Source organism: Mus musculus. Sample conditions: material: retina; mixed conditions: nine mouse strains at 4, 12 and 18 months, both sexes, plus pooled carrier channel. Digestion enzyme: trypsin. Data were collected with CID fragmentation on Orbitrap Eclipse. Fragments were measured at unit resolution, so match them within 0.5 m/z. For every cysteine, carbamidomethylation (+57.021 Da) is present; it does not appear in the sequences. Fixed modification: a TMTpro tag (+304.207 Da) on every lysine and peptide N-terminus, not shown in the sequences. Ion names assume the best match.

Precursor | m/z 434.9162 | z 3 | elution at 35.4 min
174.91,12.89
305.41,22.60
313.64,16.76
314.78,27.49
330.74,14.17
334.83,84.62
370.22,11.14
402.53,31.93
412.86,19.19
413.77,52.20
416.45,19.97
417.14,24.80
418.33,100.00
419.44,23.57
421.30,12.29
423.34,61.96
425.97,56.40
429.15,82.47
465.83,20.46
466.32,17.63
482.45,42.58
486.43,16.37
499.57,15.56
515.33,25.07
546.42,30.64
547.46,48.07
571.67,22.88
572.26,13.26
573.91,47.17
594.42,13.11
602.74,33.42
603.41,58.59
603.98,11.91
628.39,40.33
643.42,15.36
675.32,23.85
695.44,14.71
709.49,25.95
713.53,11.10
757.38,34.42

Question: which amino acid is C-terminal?
R, that is, arginine.

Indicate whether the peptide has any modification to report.
No, none to report.

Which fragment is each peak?
174.91: y1 | 417.14: y3 | 603.41: y5 | 330.74: y6(2+) | 757.38: y7 | 643.42: b4 | 370.22: b6-H2O(2+) or y7-H2O(2+) | 546.42: y4 or b3 | 429.15: precursor-H2O(3+)

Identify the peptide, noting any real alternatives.
ALGPGGELER (confident)